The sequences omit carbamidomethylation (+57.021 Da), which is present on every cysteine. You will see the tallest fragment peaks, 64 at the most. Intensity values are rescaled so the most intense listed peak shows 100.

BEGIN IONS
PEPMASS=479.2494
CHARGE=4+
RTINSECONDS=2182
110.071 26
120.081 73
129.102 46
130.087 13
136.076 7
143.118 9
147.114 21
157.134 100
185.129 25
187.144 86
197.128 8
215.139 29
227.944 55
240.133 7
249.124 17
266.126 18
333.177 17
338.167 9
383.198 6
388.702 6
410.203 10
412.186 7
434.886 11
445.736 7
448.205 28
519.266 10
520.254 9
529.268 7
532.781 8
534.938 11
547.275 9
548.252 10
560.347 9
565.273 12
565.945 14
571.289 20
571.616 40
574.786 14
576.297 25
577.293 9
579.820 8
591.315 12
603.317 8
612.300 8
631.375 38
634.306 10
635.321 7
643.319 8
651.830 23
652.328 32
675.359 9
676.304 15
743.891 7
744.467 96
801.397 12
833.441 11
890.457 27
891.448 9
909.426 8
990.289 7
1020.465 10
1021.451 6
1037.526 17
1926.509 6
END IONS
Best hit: ALQDAIHQFGGTVKDGEK (0.99)
Chemical formula: C83H132N24O28 | Calculated mass: 1912.9643 Da | Bond coverage: 12 of 17 | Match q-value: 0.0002 | Protein's organism: Heterocephalus glaber | Order not shown by the fragments: A1-L2, A5-I6, H7-Q8, G11-T12, G16-E17
Identified fragments:
- Imm-H, 110.071
- Imm-F, 120.081
- y1-H2O, 129.102
- y1-NH3, 130.087
- y1, 147.114
- a2, 157.134
- b2, 185.129
- HQ internal, 266.126
- y3, 333.177
- b4-H2O, 410.203
- y12+++, 434.886
- y9++, 445.736
- y4, 448.205
- y10++, 519.266
- y11-NH3++, 574.786
- y5, 576.297
- y16+++, 577.293
- y12-NH3++, 643.319
- y12++, 651.830
- y12++ 13C, 652.328
- y6, 675.359
- y14++, 743.891
- y15++, 801.397
- y8, 833.441
- y9, 890.457
- y10, 1037.526

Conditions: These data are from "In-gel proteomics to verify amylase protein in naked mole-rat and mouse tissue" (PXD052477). Species in the dataset: Mus musculus and Heterocephalus glaber. Conditions of this sample: extract: in-gel tryptic digest. Enzyme used for proteolysis: trypsin. Data were collected with HCD fragmentation on Orbitrap Exploris 480.